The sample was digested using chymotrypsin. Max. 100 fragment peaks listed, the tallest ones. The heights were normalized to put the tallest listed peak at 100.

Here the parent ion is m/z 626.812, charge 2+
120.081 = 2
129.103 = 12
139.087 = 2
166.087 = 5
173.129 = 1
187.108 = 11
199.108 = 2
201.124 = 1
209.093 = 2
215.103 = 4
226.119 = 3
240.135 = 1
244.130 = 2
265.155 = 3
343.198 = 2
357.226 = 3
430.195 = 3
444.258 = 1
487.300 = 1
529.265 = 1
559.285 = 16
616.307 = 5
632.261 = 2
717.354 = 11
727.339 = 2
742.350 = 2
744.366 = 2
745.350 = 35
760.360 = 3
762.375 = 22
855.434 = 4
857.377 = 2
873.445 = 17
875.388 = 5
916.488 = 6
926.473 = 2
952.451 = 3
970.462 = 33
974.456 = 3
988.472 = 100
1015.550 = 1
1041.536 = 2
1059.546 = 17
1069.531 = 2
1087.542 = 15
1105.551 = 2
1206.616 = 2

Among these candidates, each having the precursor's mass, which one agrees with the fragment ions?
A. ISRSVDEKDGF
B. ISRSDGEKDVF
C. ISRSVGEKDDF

Option B. Count the b and y ions that match: 5 for A, 11 for B and 5 for C.

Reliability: 0.99
Peak labels:
- 988.472: b9
- 745.350: b7
- 970.462: b9-H2O
- 1059.546: a10
- 873.445: b8
- 559.285: b5
- 1087.542: b10
- 717.354: a7
- 187.108: DV-CO internal
- 616.307: b6
- 166.087: y1
- 855.434: b8-H2O
- 215.103: DV internal
- 265.155: y2
- 430.195: DGEK internal
- 357.226: b3
- 244.130: KD internal
- 727.339: b7-H2O
- 120.081: immonium F
- 1069.531: b10-H2O
- 343.198: KDV internal
- 201.124: b2
- 173.129: a2
- 444.258: b4